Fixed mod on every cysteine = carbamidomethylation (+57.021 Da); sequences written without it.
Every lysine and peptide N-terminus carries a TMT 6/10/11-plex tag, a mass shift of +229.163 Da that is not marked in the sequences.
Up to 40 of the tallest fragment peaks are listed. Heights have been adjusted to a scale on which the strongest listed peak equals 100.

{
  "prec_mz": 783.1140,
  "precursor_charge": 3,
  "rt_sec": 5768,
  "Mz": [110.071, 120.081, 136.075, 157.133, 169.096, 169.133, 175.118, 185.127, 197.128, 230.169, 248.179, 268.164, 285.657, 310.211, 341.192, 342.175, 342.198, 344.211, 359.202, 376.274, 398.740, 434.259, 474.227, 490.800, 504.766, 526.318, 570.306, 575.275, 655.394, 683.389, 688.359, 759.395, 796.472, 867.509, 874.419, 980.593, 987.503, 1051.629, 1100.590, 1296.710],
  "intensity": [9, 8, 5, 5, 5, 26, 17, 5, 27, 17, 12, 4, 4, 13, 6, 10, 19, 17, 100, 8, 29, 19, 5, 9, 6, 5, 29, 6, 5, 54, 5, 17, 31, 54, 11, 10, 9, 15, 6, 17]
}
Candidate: NPEILAIAPVLLDALTDPSR
Conf.: 99%
Lower-ranked matches: none close
Mods: only the fixed ones
Elemental formula: C103[13C]4H180N25[15N]O32
Matched intensity: 83%
Backbone bonds with an ion: 16 of 19
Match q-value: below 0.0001
From protein: Stalled ribosome sensor GCN1 (Gcn1, E9PVA8)
Location: 1571-1590
Taxon: Mus musculus
Measured neutral mass: 2346.320 Da
Residues whose order the peaks leave open: P2-E3, P9-V10, P18-S19
Labelled peaks: 157.133 [int. LA-CO], 169.096 [int. AP], 169.133 [int. PV-CO], 175.118 [y1], 185.127 [int. LA], 197.128 [int. PV], 230.169 [cleaved tag], 268.164 [int. APV], 310.211 [int. PVL], 341.192 [y3-H2O], 342.175 [y3-NH3], 342.198 [int. LLD], 344.211 [b1], 359.202 [y3], 474.227 [y4], 570.306 [b3], 575.275 [y5], 655.394 [a4], 683.389 [b4], 688.359 [y6], 759.395 [y7], 796.472 [b5], 867.509 [b6], 874.419 [y8], 980.593 [b7], 987.503 [y9], 1051.629 [b8], 1100.590 [y10], 1296.710 [y12]

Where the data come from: Organism: Mus musculus. Digestion was done with trypsin. The fragmentation method was HCD, and the measurements were made on Q Exactive Plus.